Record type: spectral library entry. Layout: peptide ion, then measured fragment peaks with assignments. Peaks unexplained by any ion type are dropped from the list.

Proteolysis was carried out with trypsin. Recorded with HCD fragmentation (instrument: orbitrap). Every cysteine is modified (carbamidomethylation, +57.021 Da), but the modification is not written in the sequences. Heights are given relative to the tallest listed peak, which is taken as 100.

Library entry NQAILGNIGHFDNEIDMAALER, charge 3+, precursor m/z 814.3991
175.119	12	y1
226.081	33	b2-NH3
243.109	92	b2
297.119	27	b3-NH3
314.146	76	b3
427.231	19	b4
559.318	16	y5
690.362	31	y6
780.852	22	y13^2
805.388	30	y7
809.374	25	y14^2
865.911	12	y15^2
918.468	14	y8
951.445	78	y17^2
999.474	19	y18-NH3^2
1007.988	100	y18^2
1047.518	11	y9
1056.023	12	y19-NH3^2
1064.530	55	y19^2
1100.051	73	y20^2
1161.555	18	y10
1276.580	26	y11
1423.652	37	y12
1617.736	17	y14
ID confidence: high, 99%

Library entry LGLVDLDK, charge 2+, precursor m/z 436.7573
129.102	11	y1-H2O
130.087	5	y1-NH3
143.118	17	a2
147.113	10	y1
171.112	26	b2
262.141	18	y2
284.195	9	b3
328.188	7	internal LVD
375.222	22	y3
385.206	8	internal GLVD
443.213	6	internal VDLD
490.251	32	y4
589.321	36	y5
702.404	24	y6
759.424	100	y7
ID confidence: high, 99%